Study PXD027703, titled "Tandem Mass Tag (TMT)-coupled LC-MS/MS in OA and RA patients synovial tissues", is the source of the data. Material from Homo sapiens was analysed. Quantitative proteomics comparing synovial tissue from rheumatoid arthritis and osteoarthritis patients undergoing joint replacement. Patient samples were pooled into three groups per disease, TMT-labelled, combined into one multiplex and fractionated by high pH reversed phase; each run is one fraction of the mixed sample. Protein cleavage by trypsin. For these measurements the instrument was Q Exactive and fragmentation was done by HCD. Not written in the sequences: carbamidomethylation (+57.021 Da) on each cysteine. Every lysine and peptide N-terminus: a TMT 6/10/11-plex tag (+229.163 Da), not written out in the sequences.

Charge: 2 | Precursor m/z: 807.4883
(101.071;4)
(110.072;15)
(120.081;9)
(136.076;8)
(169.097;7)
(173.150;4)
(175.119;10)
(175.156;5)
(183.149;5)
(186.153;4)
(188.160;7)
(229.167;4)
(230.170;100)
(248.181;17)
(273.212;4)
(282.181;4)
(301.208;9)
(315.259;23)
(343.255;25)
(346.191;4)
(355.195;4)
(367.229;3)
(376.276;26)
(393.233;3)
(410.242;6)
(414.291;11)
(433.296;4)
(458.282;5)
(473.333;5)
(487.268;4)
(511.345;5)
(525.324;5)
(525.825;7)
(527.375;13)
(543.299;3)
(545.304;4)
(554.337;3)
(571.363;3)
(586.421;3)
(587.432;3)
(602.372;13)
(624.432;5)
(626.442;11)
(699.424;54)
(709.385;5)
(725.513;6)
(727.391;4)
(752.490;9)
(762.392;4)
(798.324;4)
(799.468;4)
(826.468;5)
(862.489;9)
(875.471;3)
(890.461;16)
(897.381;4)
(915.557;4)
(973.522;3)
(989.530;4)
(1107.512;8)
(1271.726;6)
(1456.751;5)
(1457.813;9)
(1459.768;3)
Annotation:
376.276: y1
602.372: y3
699.424: y4
862.489: y5
1271.726: y9
343.255: b1
511.345: b3
624.432: b4
752.490: b5
915.557: b6
973.522: y6-NH3
487.268: y6-NH3(2+)
315.259: a1
282.181: int(PAL)
410.242: int(PALQ)
101.071: imm Q
136.076: imm Y
230.170: tag ion
Potential peptides:
#1 IPALQYPPEK (99%)
Modified residues: only the fixed ones
Calculated monoisotopic mass: 1612.9594 Da
Mass error: +1.6 ppm
Explained intensity: 52%
Source protein: Perilipin-1 (PLIN1, O60240)
Protein's organism: Homo sapiens